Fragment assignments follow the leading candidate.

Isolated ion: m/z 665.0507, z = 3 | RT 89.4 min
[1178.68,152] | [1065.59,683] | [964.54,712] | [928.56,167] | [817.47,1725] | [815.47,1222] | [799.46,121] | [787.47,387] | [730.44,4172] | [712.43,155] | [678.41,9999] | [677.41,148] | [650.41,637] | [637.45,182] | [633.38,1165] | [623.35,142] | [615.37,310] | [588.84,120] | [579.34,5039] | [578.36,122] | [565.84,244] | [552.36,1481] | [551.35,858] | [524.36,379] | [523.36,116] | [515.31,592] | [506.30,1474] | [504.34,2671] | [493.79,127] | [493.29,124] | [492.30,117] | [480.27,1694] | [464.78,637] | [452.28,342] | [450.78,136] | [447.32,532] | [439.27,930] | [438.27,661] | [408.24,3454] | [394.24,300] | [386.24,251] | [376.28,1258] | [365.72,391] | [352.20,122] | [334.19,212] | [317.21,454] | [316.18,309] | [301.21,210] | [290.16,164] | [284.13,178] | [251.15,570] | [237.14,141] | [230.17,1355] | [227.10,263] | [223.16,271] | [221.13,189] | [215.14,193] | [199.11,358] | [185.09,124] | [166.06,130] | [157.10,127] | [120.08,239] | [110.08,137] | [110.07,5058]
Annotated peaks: 678.41 = b4, 110.07 = immonium H, 579.34 = b3, 730.44 = y5, 408.24 = b5^2+, 504.34 = y3, 817.47 = y6, 480.27 = b2, 506.30 = b7-18^2+, 230.17 = intact tag, 376.28 = y1, 815.47 = b5, 633.38 = y4, 551.35 = a3, 964.54 = y7, 1065.59 = y8, 464.78 = b6^2+, 650.41 = a4, 515.31 = b7^2+, 251.15 = int(HL), 447.32 = y2, 317.21 = b1, 365.72 = y5^2+, 787.47 = a5, 199.11 = int(PE-28), 452.28 = a2, 615.37 = y4-18, 223.16 = int(HL-28), 227.10 = int(PE), 120.08 = immonium F, 334.19 = int(HLT-18), 215.14 = int(LT), 284.13 = int(PEG), 928.56 = b6, 712.43 = y5-18, 1178.68 = y9, 623.35 = b9-18^2+, 237.14 = int(VH), 157.10 = int(SP-28), 185.09 = int(SP), 352.20 = int(HLT), 799.46 = y6-18, 588.84 = b8^2+
Match: [+229.1629]-SYVVHLTFSPEGAK[+229.1629] (99%)
Modifications: a TMT 6/10/11-plex tag on the N-terminus and a TMT 6/10/11-plex tag on K14
Formula: C87[13C]8H147N19[15N]2O25
Calculated mass: 1992.1086 Da
Mass error: +10.9 ppm
Bond coverage: 13 of 13
Taxon: Desulfitobacterium hafniense

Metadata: The sample under study is from Desulfitobacterium hafniense DCB-2. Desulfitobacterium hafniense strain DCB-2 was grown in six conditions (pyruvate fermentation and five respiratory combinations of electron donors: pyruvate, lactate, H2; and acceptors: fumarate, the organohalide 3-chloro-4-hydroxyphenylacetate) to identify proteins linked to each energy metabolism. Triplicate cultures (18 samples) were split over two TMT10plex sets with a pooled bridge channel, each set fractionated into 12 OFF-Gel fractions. Sample details: strain: DCB-2; material: cells; extract: OFF-Gel peptide fraction; fraction: 09. The enzyme used for digestion was trypsin. The mass spectrometer used was Orbitrap Fusion Lumos, with HCD as the fragmentation method.